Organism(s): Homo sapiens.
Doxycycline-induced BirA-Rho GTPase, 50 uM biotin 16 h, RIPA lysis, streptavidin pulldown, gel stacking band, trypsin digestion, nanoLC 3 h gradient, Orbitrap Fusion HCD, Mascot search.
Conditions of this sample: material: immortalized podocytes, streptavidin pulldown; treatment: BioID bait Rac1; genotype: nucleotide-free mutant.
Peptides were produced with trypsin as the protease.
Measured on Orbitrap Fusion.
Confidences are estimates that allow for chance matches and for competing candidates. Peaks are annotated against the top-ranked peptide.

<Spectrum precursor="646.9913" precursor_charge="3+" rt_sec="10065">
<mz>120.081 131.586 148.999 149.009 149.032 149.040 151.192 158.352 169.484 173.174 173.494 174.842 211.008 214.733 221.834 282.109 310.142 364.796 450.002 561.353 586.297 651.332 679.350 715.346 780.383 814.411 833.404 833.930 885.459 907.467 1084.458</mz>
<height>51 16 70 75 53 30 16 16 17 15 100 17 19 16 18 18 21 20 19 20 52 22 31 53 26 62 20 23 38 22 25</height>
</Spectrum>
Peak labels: 586.30 -> y4, 715.35 -> y5, 814.41 -> y6, 885.46 -> y7, 679.35 -> b6, 907.47 -> b8, 833.40 -> y14-NH3++, 310.14 -> PPD internal, 120.08 -> imm F
Sequences that fit:
1. QQPPDLVEFAVEYFTR - probable, 90%
Theoretical neutral mass: 1937.9523 Da; Intensity explained: 35%; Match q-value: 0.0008; Species: Homo sapiens